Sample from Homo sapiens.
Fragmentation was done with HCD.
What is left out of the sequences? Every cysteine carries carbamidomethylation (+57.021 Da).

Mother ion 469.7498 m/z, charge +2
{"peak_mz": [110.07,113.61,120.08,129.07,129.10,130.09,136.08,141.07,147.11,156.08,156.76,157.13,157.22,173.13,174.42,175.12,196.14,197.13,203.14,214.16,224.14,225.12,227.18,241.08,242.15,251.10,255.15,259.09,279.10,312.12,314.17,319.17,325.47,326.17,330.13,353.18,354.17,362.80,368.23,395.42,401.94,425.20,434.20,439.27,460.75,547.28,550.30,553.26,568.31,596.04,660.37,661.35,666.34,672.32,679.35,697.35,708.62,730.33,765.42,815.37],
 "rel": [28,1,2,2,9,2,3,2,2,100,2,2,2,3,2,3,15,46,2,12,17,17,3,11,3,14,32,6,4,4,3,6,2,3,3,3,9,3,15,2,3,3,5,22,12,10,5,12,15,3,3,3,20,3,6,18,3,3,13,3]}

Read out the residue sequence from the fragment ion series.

For the precursor at m/z 469.7498 in charge state 2+, the neutral mass is 937.485 Da.

y series, C-terminal end first, starting from the mass of water plus a proton (19.018):
y1 156.08: +137.06 = H
y2 255.15: +99.07 = V
y3 368.23: +113.08 = L/I
y4 439.27: +71.04 = A
y5 568.31: +129.04 = E
y6 697.35: +129.04 = E
Remaining mass between the last y ion and MH+: 241.14 = a gap that could be L/I + Q

Reading, N- to C-terminus: [gap 241.14]EEALVH (unresolved stretches are given as masses). Read L as L or I.

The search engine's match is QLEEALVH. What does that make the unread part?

- QL: calculated 241.143, observed 241.14
Whole peptide: calculated 937.487 Da, measured 937.485.

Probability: 99%
Assigned peaks: 156.08 [y1], 255.15 [y2], 368.23 [y3], 439.27 [y4], 568.31 [y5], 697.35 [y6], 242.15 [b2], 550.30 [y5-H2O], 679.35 [y6-H2O], 224.14 [b2-H2O], 225.12 [b2-NH3], 353.18 [b3-H2O], 354.17 [b3-NH3], 553.26 [b5-H2O], 666.34 [b6-H2O], 765.42 [b7-H2O], 214.16 [a2], 460.75 [precursor-H2O²⁺], 241.08 [internal-EE-H2O], 259.09 [internal-EE], 312.12 [internal-EEA-H2O], 314.17 [internal-EAL], 330.13 [internal-EEA], 110.07 [imm(H)]